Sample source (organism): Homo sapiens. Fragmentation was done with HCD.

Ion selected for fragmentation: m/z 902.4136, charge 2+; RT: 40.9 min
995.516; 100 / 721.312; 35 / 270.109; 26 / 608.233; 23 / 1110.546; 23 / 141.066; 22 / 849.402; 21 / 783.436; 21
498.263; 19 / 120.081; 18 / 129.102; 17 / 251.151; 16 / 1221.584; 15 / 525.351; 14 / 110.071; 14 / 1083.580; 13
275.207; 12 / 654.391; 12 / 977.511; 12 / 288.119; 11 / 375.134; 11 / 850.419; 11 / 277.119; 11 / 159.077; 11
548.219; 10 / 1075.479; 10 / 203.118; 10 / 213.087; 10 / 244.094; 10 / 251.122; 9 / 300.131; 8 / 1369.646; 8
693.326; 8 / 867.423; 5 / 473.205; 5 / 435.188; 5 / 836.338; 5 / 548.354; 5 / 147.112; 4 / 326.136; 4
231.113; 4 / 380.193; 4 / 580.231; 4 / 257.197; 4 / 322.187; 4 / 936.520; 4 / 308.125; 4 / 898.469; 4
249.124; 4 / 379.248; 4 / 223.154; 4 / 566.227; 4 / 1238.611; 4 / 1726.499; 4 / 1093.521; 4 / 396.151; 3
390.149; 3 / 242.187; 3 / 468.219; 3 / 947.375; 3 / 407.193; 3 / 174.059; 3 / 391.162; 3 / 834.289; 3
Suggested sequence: GTEFMQDPDEEHLKK, secure, 99%
Formula: C77H118N20O28S; Share of listed intensity explained: 77%; Cleavages seen: 12 of 14; Observed mass: 1802.813 Da
Peak identities: 110.071 (imm(H)), 120.081 (imm(F)), 129.102 (y1-H2O), 141.066 (b2-H2O), 147.112 (y1), 159.077 (b2), 213.087 (internal DP), 223.154 (internal HL-CO), 242.187 (internal LK), 244.094 (internal QD), 249.124 (internal EF-CO), 251.151 (internal HL), 257.197 (y2-H2O), 270.109 (b3-H2O), 275.207 (y2), 277.119 (internal EF), 288.119 (b3), 375.134 (internal MQD), 379.248 (internal HLK), 380.193 (internal EHL), 396.151 (internal EEH), 407.193 (a4), 435.188 (b4), 498.263 (y8++), 525.351 (y4), 548.219 (b5-H2O), 566.227 (b5), 608.233 (internal PDEEH), 654.391 (y5), 721.312 (internal PDEEHL), 783.436 (y6), 898.469 (y7), 977.511 (y8-H2O), 995.516 (y8), 1093.521 (y9-NH3), 1110.546 (y9), 1221.584 (y10-NH3), 1238.611 (y10), 1369.646 (y11)